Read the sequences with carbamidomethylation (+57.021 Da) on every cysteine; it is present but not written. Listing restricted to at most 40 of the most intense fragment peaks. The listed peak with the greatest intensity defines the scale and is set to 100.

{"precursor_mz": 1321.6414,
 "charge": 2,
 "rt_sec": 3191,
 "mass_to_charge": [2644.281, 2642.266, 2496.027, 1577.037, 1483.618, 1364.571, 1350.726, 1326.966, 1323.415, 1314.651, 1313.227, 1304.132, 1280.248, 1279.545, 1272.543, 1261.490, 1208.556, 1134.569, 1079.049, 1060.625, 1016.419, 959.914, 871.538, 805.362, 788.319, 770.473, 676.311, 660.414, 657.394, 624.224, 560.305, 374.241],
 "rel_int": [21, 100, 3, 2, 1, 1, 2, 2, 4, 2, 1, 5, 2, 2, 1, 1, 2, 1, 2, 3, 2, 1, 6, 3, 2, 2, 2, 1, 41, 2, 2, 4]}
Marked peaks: 374.24 y3, 657.39 y6, 770.47 y7, 871.54 y8, 676.31 b5, 805.36 b6, 788.32 b6-NH3, 1016.42 b8-NH3, 1364.57 b11-NH3, 2642.27 precursor
Likeliest peptide: DLFNWENNNFSTTSTTLPSVNIK
Estimated probability: 90%
Modifications: none
Calculated mass: 2641.2660 Da
Error: +0.8 ppm
Explained intensity: 72%
Bonds covered: 6 of 22
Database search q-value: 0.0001

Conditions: Species: Flavobacterium johnsoniae. For digestion, trypsin was used. For these measurements the instrument was timsTOF Pro.